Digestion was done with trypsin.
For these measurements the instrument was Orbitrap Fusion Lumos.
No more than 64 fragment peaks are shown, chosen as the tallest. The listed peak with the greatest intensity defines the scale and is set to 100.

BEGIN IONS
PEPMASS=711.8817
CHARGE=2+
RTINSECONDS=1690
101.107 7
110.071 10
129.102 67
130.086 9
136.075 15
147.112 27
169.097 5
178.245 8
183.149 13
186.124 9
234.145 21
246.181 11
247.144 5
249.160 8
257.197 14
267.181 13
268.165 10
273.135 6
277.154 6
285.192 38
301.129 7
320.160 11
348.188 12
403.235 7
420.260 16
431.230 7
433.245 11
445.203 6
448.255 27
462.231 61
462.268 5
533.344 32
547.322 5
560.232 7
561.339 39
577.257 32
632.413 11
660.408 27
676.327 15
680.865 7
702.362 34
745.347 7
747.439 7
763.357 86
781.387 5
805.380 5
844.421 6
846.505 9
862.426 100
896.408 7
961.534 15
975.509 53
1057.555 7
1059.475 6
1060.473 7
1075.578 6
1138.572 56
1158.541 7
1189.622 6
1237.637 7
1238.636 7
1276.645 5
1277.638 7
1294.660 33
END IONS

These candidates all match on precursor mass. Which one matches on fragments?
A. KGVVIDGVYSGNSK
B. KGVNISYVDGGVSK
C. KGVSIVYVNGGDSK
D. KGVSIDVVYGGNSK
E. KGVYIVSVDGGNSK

KGVYIVSVDGGNSK, listed as E.

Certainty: very strong
Ion assignments: 101.107 a1, 129.102 y1-H2O, 130.086 y1-NH3, 136.075 Imm-Y, 147.112 y1, 169.097 b2-NH3, 186.124 b2, 234.145 y2, 249.160 int YI-CO, 257.197 a3, 267.181 b3-H2O, 268.165 b3-NH3, 277.154 int YI, 285.192 b3, 320.160 int GVY, 348.188 y3, 420.260 a4, 431.230 b4-NH3, 433.245 int GVYI, 445.203 y5-NH3, 448.255 b4, 462.231 y5, 533.344 a5, 560.232 y6-NH3, 561.339 b5, 577.257 y6, 632.413 a6, 660.408 b6, 676.327 y7, 745.347 y8-H2O, 747.439 b7, 763.357 y8, 844.421 y9-H2O, 846.505 b8, 862.426 y9, 961.534 b9, 975.509 y10, 1075.578 b11, 1138.572 y11, 1189.622 b12, 1237.637 y12, 1238.636 y12 M+1, 1276.645 b13, 1277.638 y13-NH3, 1294.660 y13